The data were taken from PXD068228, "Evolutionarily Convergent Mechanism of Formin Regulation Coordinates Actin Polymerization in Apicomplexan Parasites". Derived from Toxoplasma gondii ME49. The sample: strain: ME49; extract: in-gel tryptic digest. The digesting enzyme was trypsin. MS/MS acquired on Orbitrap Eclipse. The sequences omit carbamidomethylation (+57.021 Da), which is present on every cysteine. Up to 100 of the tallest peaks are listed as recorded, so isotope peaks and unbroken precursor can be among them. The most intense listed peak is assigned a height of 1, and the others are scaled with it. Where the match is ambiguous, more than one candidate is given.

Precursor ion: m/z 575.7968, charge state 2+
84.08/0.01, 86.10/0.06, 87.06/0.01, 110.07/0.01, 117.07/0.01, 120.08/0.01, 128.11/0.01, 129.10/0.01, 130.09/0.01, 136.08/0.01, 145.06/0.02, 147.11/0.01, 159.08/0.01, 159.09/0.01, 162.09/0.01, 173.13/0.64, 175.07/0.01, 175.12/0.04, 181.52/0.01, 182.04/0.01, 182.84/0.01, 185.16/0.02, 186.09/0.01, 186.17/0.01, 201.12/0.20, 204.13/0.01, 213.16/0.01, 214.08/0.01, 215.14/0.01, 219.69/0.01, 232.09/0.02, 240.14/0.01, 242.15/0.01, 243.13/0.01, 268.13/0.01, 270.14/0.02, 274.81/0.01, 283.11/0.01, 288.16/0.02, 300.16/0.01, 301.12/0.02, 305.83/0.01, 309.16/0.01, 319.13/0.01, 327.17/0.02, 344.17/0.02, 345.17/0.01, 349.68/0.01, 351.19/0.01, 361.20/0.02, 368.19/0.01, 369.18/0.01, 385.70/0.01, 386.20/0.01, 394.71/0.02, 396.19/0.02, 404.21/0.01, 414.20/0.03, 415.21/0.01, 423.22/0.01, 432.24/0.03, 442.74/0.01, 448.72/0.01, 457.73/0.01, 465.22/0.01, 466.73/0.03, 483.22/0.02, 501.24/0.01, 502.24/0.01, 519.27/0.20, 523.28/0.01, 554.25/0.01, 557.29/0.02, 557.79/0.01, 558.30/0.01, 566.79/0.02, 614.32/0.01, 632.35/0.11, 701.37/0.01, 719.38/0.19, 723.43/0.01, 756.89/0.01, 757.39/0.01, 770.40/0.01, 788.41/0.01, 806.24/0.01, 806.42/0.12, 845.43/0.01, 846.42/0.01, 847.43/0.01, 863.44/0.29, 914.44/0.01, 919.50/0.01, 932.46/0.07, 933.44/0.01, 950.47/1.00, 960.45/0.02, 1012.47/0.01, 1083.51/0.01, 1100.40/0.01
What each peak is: 175.12 y1 +R, 361.20 y2 +W, 432.24 y3 +A, 519.27 y4 +S, 632.35 y5 +I, 719.38 y6 +S, 806.42 y7 +S, 863.44 y8 +G, 950.47 y9 +S, 201.12 b2 +SL, 288.16 b3 +S, 344.17 y2-NH3, 415.21 y3-NH3, 502.24 y4-NH3, 701.37 y6-H2O, 351.19 y6-H2O²⁺, 788.41 y7-H2O, 394.71 y7-H2O²⁺, 845.43 y8-H2O, 423.22 y8-H2O²⁺, 932.46 y9-H2O, 933.44 y9-NH3, 466.73 y9-H2O²⁺, 523.28 y10-H2O²⁺, 270.14 b3-H2O, 327.17 b4-H2O, 414.20 b5-H2O, 173.13 a2, 566.79 prec-H2O²⁺, 117.07 int. SG-CO, 145.06 int. SG, 159.08 int. SA, 175.07 int. SS, 214.08 int. SGS-H2O, 232.09 int. SGS, 319.13 int. SGSS, 345.17 int. LSGS, 86.10 imm L/I, 159.09 imm W, 846.42 y8-H2O isotope
Peptide: SLSGSSISAWR - 99%
PTMs: none
Chemical formula: C49H79N15O17
Calculated monoisotopic mass: 1149.5778 Da
Error: +1.1 ppm
Explained intensity: 87%
Cleavages seen: 9 of 10
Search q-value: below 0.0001
From protein: Uncharacterized protein (TGME49_312420, S8EY22)
Residues: 48-58
Order not shown by the fragments: S1-L2